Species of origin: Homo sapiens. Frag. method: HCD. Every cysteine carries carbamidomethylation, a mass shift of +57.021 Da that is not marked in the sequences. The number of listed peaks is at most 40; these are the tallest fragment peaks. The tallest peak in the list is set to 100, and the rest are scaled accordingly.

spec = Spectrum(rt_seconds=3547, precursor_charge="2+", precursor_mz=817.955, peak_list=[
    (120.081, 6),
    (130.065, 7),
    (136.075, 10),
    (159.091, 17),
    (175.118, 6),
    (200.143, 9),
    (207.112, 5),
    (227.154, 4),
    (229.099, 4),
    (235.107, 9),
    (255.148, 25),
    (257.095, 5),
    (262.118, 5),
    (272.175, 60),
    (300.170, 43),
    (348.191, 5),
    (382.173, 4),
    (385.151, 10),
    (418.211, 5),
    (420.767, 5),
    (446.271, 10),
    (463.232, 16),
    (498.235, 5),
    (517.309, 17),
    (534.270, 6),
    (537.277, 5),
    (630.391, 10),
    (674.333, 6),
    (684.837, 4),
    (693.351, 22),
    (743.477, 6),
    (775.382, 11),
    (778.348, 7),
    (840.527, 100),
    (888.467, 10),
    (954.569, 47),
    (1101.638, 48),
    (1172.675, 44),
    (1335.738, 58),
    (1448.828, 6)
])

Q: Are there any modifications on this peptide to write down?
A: None.

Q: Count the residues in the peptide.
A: 14 residues in total.

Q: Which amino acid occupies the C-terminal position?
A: Arginine (R)

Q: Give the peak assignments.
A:
175.118,y(1) +R
446.271,y(4) +GTI
517.309,y(5) +A
630.391,y(6) +L
743.477,y(7) +L
840.527,y(8) +P
420.767,y(8)^2
954.569,y(9) +N
1101.638,y(10) +F
1172.675,y(11) +A
1335.738,y(12) +Y
1448.828,y(13) +L
300.170,b(2) +WL
463.232,b(3) +Y
534.270,b(4) +A
778.348,b(6)-NH3
272.175,a(2)
207.112,internal-YA-CO
235.107,internal-YA
262.118,internal-FN
348.191,internal-LYA
382.173,internal-YAF
120.081,immonium F
136.075,immonium Y
159.091,immonium W

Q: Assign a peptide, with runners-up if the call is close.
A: WLYAFNPLLAGTIR
Posterior probability: 0.99
Competing matches: none

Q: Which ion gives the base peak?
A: At m/z 840.527 the ion is y(8), which denotes the last 8 residues (PLLAGTIR), charge 1+.

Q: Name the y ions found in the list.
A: y1, y4, y5, y6, y7, y8, y9, y10, y11, y12 and y13.

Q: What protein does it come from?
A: Kinesin-like protein KIF1A (KIF1A, Q12756), residues 1664 to 1677 (other genes whose proteins hold it: 1).